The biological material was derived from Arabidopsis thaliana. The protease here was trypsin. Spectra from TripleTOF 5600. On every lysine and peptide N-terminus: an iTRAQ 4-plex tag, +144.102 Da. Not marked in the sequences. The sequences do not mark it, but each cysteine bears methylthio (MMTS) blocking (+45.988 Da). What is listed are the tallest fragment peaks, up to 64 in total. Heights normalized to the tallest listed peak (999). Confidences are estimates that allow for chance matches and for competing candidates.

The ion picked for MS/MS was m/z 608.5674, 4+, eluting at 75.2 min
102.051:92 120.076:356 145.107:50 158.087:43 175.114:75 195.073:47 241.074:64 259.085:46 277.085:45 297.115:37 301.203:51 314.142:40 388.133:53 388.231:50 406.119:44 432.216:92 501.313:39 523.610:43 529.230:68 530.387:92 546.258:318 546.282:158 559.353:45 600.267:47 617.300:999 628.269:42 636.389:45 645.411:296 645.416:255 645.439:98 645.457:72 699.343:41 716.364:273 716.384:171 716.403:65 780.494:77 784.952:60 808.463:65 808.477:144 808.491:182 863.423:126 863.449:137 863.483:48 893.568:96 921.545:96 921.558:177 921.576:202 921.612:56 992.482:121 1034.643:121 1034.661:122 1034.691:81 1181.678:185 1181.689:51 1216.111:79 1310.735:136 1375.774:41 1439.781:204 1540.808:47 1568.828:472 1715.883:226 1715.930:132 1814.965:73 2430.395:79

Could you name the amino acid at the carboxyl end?
Arginine (R)

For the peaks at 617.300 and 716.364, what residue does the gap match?
Delta = 99.064; match: valine (V) (residue mass 99.068).

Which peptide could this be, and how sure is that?
IKDYLLM(ox)EEEFVANQER
Confidence: 99%

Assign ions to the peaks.
145.107 -> cleaved tag; 277.085 -> int(M(ox)E); 388.133 -> int(EEE); 388.231 -> int(KD); 432.216 -> y3; 529.230 -> y4-NH3; 530.387 -> b2; 546.258 -> y4; 600.267 -> y5-NH3; 617.300 -> y5; 645.416 -> b3; 699.343 -> y6-NH3; 716.364 -> y6; 808.477 -> b4; 863.449 -> y7; 893.568 -> a5; 921.558 -> b5; 992.482 -> y8; 1034.643 -> b6; 1181.689 -> b7; 1310.735 -> b8; 1375.774 -> b9-CH4SO; 1439.781 -> b9; 1540.808 -> a10; 1568.828 -> b10; 1715.883 -> b11; 1814.965 -> b12

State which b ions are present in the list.
b2, b3, b4, b5, b6, b7, b8, b9, b10, b11 and b12.

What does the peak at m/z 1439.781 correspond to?
The ion observed at m/z 1439.781 is b9. It represents the first 9 residues (IKDYLLMEE), charge 1+.